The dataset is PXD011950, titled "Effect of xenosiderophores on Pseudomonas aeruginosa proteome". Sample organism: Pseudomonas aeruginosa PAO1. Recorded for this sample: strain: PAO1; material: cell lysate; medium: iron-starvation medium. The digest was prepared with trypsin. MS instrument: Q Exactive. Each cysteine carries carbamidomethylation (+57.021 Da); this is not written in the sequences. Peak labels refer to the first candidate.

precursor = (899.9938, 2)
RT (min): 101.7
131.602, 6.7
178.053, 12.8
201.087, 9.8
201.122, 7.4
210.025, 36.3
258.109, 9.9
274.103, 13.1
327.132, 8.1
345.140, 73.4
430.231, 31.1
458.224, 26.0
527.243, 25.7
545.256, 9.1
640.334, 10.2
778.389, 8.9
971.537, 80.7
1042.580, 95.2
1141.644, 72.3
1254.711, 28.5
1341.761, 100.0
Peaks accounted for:
971.54 y8
1042.58 y9
1141.64 y10
1341.76 y12
274.10 b3
345.14 b4
458.22 b5
545.26 b6
327.13 b4-H2O
527.24 b6-H2O
640.33 b7-H2O
430.23 a5
201.09 internal-EA
201.12 internal-IS
258.11 internal-GEA
Peptide: SGEAISLVAPDEEKLLK
How sure: 0.90
Other contenders: none close
PTMs: none | Molecular formula: C79H135N19O28 | Calculated mass: 1797.9724 Da | Mass error: +0.4 ppm | Matched intensity: 86% | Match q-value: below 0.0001